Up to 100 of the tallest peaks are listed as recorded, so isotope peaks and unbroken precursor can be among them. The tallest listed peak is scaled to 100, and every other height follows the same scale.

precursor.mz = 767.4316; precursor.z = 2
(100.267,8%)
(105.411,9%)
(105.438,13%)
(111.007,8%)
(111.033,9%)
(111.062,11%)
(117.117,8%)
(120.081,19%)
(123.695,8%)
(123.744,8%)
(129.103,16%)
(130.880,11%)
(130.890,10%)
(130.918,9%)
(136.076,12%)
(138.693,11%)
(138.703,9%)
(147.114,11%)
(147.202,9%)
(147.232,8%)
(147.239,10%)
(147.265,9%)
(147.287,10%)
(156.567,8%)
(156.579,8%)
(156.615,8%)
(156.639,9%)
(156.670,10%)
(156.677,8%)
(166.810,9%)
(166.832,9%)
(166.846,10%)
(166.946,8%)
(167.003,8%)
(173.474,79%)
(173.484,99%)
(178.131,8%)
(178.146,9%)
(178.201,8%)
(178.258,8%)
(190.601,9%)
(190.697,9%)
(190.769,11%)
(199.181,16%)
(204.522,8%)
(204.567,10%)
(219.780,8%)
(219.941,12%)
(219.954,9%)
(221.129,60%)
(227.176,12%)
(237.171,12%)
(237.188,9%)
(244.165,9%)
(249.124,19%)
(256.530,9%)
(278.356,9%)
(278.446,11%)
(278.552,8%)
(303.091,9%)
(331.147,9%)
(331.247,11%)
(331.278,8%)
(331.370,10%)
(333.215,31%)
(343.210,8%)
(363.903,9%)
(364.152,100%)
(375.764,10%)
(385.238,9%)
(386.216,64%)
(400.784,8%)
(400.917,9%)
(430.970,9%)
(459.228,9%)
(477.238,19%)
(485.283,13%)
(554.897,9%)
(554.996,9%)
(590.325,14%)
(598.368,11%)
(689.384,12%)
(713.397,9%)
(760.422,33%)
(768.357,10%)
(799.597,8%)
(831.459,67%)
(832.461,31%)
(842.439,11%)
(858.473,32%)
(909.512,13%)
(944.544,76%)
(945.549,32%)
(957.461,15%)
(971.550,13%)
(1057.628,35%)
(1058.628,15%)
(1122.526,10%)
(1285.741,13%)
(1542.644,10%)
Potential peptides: {"TFDLLLAAQEVSVK": "high"}
Calculated mass: 1532.8450 Da; Error: +2.4 ppm; Matched intensity: 38%; Protein match: Cytochrome c nitrite reductase subunit NrfA (nrfA, Q72EF3); Location: 372-385
Peak assignments:
- 120.081: imm F
- 129.103: y1-H2O
- 147.114: y1
- 221.129: a2
- 249.124: b2
- 333.215: y3
- 364.152: b3
- 459.228: b4-H2O
- 477.238: b4
- 590.325: b5
- 689.384: y6
- 760.422: y7
- 831.459: y8
- 832.461: y8 13C
- 944.544: y9
- 945.549: y9 13C
- 1057.628: y10
- 1058.628: y10 13C
- 1285.741: y12

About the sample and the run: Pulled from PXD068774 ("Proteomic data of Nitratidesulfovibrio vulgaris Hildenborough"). The origin of the sample is Nitratidesulfovibrio vulgaris str. Hildenborough. Sample details: strain: Hildenborough DSM 644; material: whole cell pellet; treatment: no sulfamethoxazole; dose: 0 µM; medium: hydrogen, acetate, sulfate; time: day 31, late stationary phase; extract: tryptic digest of crude extract. Proteolysis: trypsin. The measurements used Orbitrap Fusion as the mass spectrometer and HCD for fragmentation.